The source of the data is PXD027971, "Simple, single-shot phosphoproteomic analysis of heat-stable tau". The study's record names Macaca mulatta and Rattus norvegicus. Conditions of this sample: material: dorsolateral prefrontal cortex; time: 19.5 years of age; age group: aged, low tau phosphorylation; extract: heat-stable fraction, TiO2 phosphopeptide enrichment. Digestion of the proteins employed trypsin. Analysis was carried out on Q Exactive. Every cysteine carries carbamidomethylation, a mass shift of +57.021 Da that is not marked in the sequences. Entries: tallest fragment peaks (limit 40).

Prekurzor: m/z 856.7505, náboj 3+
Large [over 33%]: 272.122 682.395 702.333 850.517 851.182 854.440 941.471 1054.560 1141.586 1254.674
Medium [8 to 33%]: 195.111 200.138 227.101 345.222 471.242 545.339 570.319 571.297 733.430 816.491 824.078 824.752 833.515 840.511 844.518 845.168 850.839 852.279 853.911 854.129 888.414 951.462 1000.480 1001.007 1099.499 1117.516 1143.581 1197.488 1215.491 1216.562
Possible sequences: {"DGVAKVS(ph)FEDSVISLSGDHSIIGR": "70%", "DGVAKVSFEDS(ph)VISLSGDHSIIGR": "15%"}
Matched peaks (first sequence):
* 345.222 = y3
* 545.339 = y5
* 682.395 = y6
* 854.440 = y8
* 941.471 = y9
* 471.242 = y9^2
* 1054.560 = y10
* 1141.586 = y11
* 571.297 = y11^2
* 1254.674 = y12
* 272.122 = b3
* 570.319 = b6
* 1215.491 = b11
* 1117.516 = b11-H3PO4
* 1197.488 = b11-H2O
* 1216.562 = b12-H3PO4
* 824.078 = precursor-H3PO4^3
* 200.138 = int AK